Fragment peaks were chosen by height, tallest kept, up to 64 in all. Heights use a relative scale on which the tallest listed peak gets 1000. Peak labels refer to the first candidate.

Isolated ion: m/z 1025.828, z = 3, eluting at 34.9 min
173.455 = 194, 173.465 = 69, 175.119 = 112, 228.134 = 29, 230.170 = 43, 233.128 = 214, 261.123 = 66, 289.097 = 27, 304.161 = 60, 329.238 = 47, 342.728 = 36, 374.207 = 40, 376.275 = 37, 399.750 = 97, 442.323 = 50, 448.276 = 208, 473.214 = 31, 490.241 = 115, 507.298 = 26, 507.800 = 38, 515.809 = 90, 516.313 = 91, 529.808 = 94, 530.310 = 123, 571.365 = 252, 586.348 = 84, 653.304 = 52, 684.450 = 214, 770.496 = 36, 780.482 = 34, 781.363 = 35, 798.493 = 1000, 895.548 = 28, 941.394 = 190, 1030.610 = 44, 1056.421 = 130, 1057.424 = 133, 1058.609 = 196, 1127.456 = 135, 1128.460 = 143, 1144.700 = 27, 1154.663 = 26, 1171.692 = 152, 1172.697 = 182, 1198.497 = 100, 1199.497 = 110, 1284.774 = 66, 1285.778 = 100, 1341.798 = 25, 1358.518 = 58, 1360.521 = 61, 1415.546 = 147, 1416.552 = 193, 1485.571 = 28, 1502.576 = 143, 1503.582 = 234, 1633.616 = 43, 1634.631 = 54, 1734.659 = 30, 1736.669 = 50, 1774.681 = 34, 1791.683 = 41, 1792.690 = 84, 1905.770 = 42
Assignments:
  175.119 y1+ +R
  304.161 y2+ +E
  490.241 y3+ +W
  653.304 y4+ +Y
  781.363 y5+ +Q
  941.394 y6+ +C(cam)
  1056.421 y7+ +D
  1127.456 y8+ +A
  1198.497 y9+ +A
  1358.518 y10+ +C(cam)
  1415.546 y11+ +G
  1502.576 y12+ +S
  1633.616 y13+ +M
  1734.659 y14+ +T
  1791.683 y15+ +G
  329.238 b1+ +(tmt)-V
  442.323 b2+ +I
  571.365 b3+ +E
  684.450 b4+ +I
  798.493 b5+ +N
  895.548 b6+ +P
  1058.609 b7+ +Y
  1171.692 b8+ +L
  1284.774 b9+ +L
  1341.798 b10+ +G
  473.214 y3-NH3+
  780.482 b5-H2O+
  1154.663 b8-NH3+
  770.496 a5+
  1030.610 a7+
  228.134 internal IN
  233.128 internal PY-CO
  261.123 internal PY
  289.097 internal C(cam)Q
  374.207 internal PYL
  230.170 tag ion
  1057.424 y7+ M+1
  1128.460 y8+ M+1
  1172.697 b8+ M+1
  1199.497 y9+ M+1
  1285.778 b9+ M+1
  1416.552 y11+ M+1
  1503.582 y12+ M+1
  1634.631 y13+ M+1
  1792.690 y15+ M+1
Match: (tmt)-VIEINPYLLGTMSGC(cam)AADC(cam)QYWER [secure]
Formula: C132[13C]4H208N33[15N]O41S3
Monoisotopic mass: 3074.4503 Da
Intensity explained: 79%
Backbone bonds with an ion: 23 of 23
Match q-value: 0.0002
From protein: Proteasome subunit beta type-8 (PSMB8, P28062)
Location: 106-129
Taxon: Homo sapiens
Measured neutral mass: 3074.462 Da

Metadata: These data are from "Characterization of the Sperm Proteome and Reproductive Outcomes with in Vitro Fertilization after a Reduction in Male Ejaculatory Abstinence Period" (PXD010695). The sample originates from Homo sapiens. Proteins were digested with trypsin. Note that the data were acquired on Orbitrap Fusion with HCD fragmentation.